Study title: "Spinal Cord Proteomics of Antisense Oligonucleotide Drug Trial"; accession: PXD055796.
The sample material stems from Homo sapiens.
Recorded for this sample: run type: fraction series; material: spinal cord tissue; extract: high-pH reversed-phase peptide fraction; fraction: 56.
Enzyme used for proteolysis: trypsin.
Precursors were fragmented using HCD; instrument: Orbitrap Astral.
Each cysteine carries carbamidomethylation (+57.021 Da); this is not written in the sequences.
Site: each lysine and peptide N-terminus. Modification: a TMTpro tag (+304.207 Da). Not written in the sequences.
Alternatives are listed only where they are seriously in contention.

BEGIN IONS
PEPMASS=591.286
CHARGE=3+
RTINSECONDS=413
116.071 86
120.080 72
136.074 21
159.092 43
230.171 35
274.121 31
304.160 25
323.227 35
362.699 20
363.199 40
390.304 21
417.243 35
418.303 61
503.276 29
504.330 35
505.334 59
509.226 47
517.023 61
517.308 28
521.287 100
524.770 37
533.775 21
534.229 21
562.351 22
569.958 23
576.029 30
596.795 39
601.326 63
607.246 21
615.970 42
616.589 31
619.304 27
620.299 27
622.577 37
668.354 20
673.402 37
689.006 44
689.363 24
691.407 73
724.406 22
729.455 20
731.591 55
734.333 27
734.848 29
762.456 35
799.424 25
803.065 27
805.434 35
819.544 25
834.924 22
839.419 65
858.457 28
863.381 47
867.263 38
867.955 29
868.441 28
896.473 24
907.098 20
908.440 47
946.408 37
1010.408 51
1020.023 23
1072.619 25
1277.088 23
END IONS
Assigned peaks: y2 +ER = 304.160 | y3 +L = 417.243 | y5 +SD = 619.304 | y6 +D = 734.333 | y7 +E = 863.381 | y8 +M[+15.9949] = 1010.408 | b1 +I = 418.303 | b2 +S = 505.334 | b3 +W = 691.407 | b4 +A = 762.456 | y8-CH4SO = 946.408 | b3-H2O = 673.402 | a1 = 390.304 | prec-CH4SO+++ = 569.958 | Imm-W = 159.092
Candidate: ISWAM[+15.9949]EDSDLER
Match confidence: firm
Molecular formula: C69[13C]7H119N17[15N]2O27S
Monoisotopic mass: 1770.8419 Da
Cleavages seen: 9 of 11
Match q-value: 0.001
Protein match: Phytanoyl-CoA hydroxylase-interacting protein (PHYHIP, Q92561)
Protein's organism: Homo sapiens
Neutral mass: 1770.836 Da